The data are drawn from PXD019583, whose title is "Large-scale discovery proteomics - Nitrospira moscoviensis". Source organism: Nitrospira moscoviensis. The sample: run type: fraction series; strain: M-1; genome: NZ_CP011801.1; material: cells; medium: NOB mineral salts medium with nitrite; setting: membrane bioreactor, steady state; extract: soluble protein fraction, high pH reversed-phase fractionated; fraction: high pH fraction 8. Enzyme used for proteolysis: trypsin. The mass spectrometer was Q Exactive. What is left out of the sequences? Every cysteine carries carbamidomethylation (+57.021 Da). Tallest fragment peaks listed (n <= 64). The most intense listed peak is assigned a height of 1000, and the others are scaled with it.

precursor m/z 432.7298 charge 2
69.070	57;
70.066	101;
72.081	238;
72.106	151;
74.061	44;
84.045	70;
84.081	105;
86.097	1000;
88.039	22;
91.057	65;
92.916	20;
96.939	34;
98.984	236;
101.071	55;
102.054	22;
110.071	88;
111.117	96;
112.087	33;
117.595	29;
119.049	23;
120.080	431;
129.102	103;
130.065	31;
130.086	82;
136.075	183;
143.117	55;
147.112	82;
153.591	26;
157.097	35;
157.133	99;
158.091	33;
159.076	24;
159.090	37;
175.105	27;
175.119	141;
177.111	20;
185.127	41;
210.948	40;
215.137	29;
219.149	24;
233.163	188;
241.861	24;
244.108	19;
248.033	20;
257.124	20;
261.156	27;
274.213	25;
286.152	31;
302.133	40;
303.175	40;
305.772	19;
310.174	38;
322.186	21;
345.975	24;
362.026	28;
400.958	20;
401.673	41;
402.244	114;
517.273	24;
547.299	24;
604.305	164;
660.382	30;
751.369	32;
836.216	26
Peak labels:
ion	m/z
y1 +R	175.12
y3 +AG	303.18
y4 +V	402.24
y5 +D	517.27
y6 +S	604.31
y7 +F	751.37
b2 +LF	261.16
y1-NH3	158.09
y3-NH3	286.15
a2	233.16
int SDV	302.13
imm. V	72.08
imm. L/I	86.10
imm. D	88.04
imm. R-NH3	112.09
imm. F	120.08
Interpretation: LFSDVAGR
Match probability: 0.99
Other possibilities: -
Calculated monoisotopic mass: 863.4501 Da; Precursor error: -5.9 ppm; Protein match: Large ribosomal subunit protein bL17 (rplQ, A0A0K2GAN0); Order not shown by the fragments: A6-G7